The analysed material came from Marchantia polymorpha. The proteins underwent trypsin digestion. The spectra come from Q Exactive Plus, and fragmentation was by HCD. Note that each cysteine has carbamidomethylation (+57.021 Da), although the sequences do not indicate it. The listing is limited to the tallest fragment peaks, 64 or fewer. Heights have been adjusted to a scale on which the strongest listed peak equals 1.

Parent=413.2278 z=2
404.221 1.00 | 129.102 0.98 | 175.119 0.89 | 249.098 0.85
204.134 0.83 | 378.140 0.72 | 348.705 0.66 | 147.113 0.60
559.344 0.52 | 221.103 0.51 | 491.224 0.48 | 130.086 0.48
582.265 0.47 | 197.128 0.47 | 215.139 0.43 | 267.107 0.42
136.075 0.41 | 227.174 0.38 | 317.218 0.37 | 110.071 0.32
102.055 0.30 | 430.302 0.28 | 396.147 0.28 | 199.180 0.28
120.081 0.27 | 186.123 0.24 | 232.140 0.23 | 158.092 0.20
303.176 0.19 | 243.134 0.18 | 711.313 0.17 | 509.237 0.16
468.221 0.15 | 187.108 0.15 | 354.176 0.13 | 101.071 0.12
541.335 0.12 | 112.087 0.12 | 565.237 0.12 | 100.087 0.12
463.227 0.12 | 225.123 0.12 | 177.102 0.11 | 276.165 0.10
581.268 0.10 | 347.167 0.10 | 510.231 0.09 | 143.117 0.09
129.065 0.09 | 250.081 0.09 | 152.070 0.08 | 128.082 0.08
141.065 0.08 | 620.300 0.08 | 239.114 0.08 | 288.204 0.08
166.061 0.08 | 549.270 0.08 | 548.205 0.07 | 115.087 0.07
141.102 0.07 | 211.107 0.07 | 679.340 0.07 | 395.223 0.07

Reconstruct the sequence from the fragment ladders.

The precursor, m/z 413.2278 with charge state 2+, has neutral mass 824.441 Da.

y ladder (C-terminus first), start = water + proton (19.018):
y1 147.113: +128.095 = K
y2 204.134: +57.021 = G
y3 317.218: +113.084 = L/I
y4 430.302: +113.084 = L/I
y5 559.344: +129.042 = E
How far from the last y ion to MH+? 266.10 = maybe E + H; order not shown

b series, N-terminal end first, starting from the mass of a proton (1.007):
b2 267.107: +266.100 = maybe E + H; order not shown
b3 396.147: +129.040 = E
b4 509.237: +113.090 = L/I
b6 679.340: +170.103 = maybe A + V, or G + L/I; order not shown
How far from the last b ion to MH+ minus water? 128.10 = K

From these steps alone: <266.100>ELLGK. Each L may be isoleucine.

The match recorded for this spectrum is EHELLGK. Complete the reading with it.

- EH: calculated 266.102, observed 266.100
Calculated mass 824.439 Da; observed 824.441 Da.

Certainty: secure, 99%
Peak labels: 147.113 -> y1, 204.134 -> y2, 317.218 -> y3, 430.302 -> y4, 559.344 -> y5, 348.705 -> y6++, 267.107 -> b2, 396.147 -> b3, 509.237 -> b4, 679.340 -> b6, 129.102 -> y1-H2O, 130.086 -> y1-NH3, 186.123 -> y2-H2O, 187.108 -> y2-NH3, 541.335 -> y5-H2O, 249.098 -> b2-H2O, 378.140 -> b3-H2O, 491.224 -> b4-H2O, 102.055 -> a1, 239.114 -> a2, 404.221 -> precursor-H2O++, 199.180 -> int. LL-CO, 215.139 -> int. EL-CO, 225.123 -> int. EL-H2O, 227.174 -> int. LL, 243.134 -> int. EL, 110.071 -> imm(H)